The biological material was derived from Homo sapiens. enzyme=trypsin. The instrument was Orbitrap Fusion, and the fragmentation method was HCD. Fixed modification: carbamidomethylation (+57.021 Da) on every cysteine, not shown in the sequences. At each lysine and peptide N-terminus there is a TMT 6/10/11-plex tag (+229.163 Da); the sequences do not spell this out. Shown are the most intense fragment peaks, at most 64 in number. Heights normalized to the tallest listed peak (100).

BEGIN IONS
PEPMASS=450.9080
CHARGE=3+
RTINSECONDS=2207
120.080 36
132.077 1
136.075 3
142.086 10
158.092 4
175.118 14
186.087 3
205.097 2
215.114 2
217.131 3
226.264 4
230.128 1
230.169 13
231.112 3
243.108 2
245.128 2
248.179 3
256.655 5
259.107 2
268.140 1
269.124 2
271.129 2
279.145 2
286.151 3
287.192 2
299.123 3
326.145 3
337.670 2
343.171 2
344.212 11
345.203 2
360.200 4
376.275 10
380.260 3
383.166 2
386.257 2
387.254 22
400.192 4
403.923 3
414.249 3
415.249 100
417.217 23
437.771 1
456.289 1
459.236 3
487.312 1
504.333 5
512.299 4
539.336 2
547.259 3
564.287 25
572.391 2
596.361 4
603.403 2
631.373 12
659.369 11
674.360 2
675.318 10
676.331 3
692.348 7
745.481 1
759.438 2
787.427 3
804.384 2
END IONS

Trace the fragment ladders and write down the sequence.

The 3+ precursor ion, m/z 450.9080, has neutral mass 1349.702 Da.

We read the y series from the C-terminus, starting from water plus a proton (19.018):
y1 175.118: +156.100 = R
y3 360.200: +185.082 = a gap that could be A + N, or G + Q
y4 417.217: +57.017 = G
y5 564.287: +147.070 = F
y6 692.348: +128.061 = Q
Last y ion to whole peptide (MH+): 658.36 = an unresolved gap

b ions read from the N-terminal end; the starting point is a proton (1.007):
b1 287.192: +286.185 = G with the terminal +229.16
b2 344.212: +57.020 = G
b3 415.249: +71.037 = A
b4 512.299: +97.050 = P
b5 659.369: +147.070 = F
b6 787.427: +128.058 = Q

Result: GGAPFQFG[gap 185.082]R, incomplete where a mass is shown.

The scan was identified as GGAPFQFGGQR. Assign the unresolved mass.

185.082: GQ, 185.080 by calculation
Calculated mass 1349.704 Da; observed 1349.702 Da.

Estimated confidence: secure
Fragment ions: 175.118 = y1+; 360.200 = y3+; 417.217 = y4+; 564.287 = y5+; 692.348 = y6+; 287.192 = b1+; 344.212 = b2+; 415.249 = b3+; 512.299 = b4+; 659.369 = b5+; 787.427 = b6+; 158.092 = y1-NH3+; 286.151 = y2-NH3+; 343.171 = y3-NH3+; 400.192 = y4-NH3+; 547.259 = y5-NH3+; 675.318 = y6-NH3+; 387.254 = a3+; 631.373 = a5+; 759.438 = a6+; 186.087 = GQ internal; 205.097 = FG internal; 217.131 = PF-CO internal; 243.108 = GGQ internal; 245.128 = PF internal; 120.080 = imm. F; 230.169 = cleaved tag